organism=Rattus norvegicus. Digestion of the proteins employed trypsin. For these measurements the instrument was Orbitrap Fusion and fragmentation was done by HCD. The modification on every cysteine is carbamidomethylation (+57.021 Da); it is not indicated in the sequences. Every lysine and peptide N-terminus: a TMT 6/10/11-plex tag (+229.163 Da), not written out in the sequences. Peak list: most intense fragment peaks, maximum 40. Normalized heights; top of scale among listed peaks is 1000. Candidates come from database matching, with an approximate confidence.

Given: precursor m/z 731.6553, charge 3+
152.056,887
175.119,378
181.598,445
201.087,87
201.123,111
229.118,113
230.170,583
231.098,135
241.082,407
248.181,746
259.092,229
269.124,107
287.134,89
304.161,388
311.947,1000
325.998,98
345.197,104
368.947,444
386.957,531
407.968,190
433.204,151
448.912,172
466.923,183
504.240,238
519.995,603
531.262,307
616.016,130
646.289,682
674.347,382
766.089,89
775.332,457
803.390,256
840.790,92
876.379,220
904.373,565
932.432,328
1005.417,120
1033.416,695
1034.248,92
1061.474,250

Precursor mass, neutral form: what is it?
From (m/z − 1.00728) × 3 we get 2191.944 Da.

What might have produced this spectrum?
{"DGEDEEEVEEEGIAEER": "confident"}

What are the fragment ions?
y1: 175.119
internal AE: 201.087
internal EV-CO: 201.123
internal EV: 229.118
tag ion: 230.170
internal EE-CO: 231.098
internal EE-H2O: 241.082
internal EE: 259.092
y2-NH3: 287.134
y2: 304.161
b1: 345.197
y3: 433.204
y4: 504.240
b3: 531.262
b4: 646.289
y6: 674.347
b5: 775.332
y7: 803.390
a6: 876.379
b6: 904.373
y8: 932.432
a7: 1005.417
b7: 1033.416
y9: 1061.474

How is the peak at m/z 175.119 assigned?
The signal at m/z 175.119 corresponds to y1, namely the last residue (R), charge 1+.